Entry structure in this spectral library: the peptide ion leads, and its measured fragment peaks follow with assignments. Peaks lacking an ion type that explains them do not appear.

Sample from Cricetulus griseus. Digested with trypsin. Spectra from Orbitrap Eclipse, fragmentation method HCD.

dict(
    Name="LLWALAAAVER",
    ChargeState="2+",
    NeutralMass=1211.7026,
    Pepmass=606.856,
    productMz=[159.091, 175.119, 185.127, 199.180, 201.123, 227.175, 229.118, 230.128, 258.122, 272.174, 300.169, 304.163, 327.203, 371.208, 403.232, 413.254, 442.247, 456.298, 474.267, 484.291, 485.262, 493.777, 545.304, 616.340, 729.423, 800.461, 986.539, 1099.631],
    ab=[99, 16, 4, 53, 10, 25, 5, 16, 27, 4, 5, 6, 4, 20, 5, 20, 7, 5, 21, 23, 24, 4, 46, 89, 100, 99, 82, 5],
    label=["immonium W", "y1", "int(AL)", "a2", "int(VE-CO)", "b2", "int(VE)", "int(WA-CO)", "int(WA)", "int(LW-CO)", "int(LW)", "y2", "int(ALAA)", "int(LWA)", "y3", "b3", "int(WALA)", "a4", "y4", "b4", "y9-NH3^2+", "y9^2+", "y5", "y6", "y7", "y8", "y9", "y10"]
)
Confidence in the match: high, 99%

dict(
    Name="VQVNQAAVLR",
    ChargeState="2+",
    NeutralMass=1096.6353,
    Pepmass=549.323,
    productMz=[175.118, 200.138, 211.107, 228.134, 242.149, 243.107, 288.203, 327.203, 342.177, 387.272, 458.308, 529.346, 640.370, 657.401, 754.418, 771.444, 853.480, 870.514, 981.539, 998.576],
    ab=[11, 9, 19, 78, 2, 4, 7, 9, 3, 7, 13, 21, 3, 18, 6, 64, 7, 100, 9, 4],
    label=["y1", "a2", "b2-NH3", "b2", "int(AAV)", "int(NQ)", "y2", "b3", "int(QVN)", "y3", "y4", "y5", "y6-NH3", "y6", "y7-NH3", "y7", "y8-NH3", "y8", "y9-NH3", "y9"]
)
Confidence in the match: high, 99%

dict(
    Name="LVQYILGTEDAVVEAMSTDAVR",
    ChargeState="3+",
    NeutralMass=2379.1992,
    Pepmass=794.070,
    productMz=[175.119, 185.165, 199.181, 213.160, 227.175, 228.133, 229.119, 341.218, 561.295, 617.364, 648.330, 730.442, 779.366, 850.416, 961.444, 979.447, 1078.520, 1203.619],
    ab=[38, 25, 44, 25, 67, 18, 20, 20, 30, 40, 65, 22, 68, 63, 18, 100, 67, 24],
    label=["y1", "a2", "int(IL-CO)", "b2", "int(IL)", "int(VQ)", "int(VE)", "b3", "y5", "b5", "y6", "b6", "y7", "y8", "y9-H2O", "y9", "y10", "b11"]
)
Confidence in the match: high, 99%

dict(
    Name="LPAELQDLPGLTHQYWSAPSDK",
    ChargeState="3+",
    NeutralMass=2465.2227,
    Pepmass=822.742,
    productMz=[183.149, 211.144, 256.130, 282.181, 298.139, 300.120, 357.178, 383.230, 411.223, 446.223, 604.294, 609.783, 757.399, 767.395, 785.052, 785.384, 790.374, 793.878, 850.419, 880.484, 907.938, 908.448, 953.434, 963.462, 971.968, 1028.511, 1081.499, 1093.029, 1128.552, 1319.613, 1586.772],
    ab=[24, 22, 12, 12, 34, 16, 21, 13, 43, 57, 16, 16, 11, 17, 56, 100, 24, 57, 32, 32, 14, 27, 18, 21, 23, 20, 18, 18, 27, 14, 19],
    label=["a2", "b2", "int(SAP)", "b3", "int(PAE)", "int(PSD)", "int(LQD)", "a4", "b4", "y4", "y6", "y10^2+", "b14^2+", "b7", "y21^3+", "y21^3+ 13C", "y7", "y14^2+", "y15^2+", "b8", "y16^2+", "y16^2+ 13C", "y8", "y17-NH3^2+", "y17^2+", "y18^2+", "y9", "y19^2+", "y20^2+", "y11", "y14"]
)
Confidence in the match: high, 99%

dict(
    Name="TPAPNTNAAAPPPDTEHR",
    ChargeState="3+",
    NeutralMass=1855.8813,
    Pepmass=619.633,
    productMz=[175.118, 312.176, 377.677, 384.187, 426.203, 474.729, 498.233, 542.268, 696.333, 754.346, 767.367, 820.396, 821.377, 838.403, 851.398, 891.423, 892.424, 909.440, 948.451],
    ab=[11, 16, 18, 13, 88, 100, 7, 12, 14, 56, 35, 8, 9, 23, 68, 16, 17, 31, 60],
    label=["y1", "y2", "y6^2+", "int(APNT)", "y7^2+", "y8^2+", "int(PNTNA)", "y4", "b7", "y6", "b8", "b9-H2O", "b9-NH3", "b9", "y7", "b10-H2O", "b10-H2O 13C", "b10", "y8"]
)
Confidence in the match: high, 99%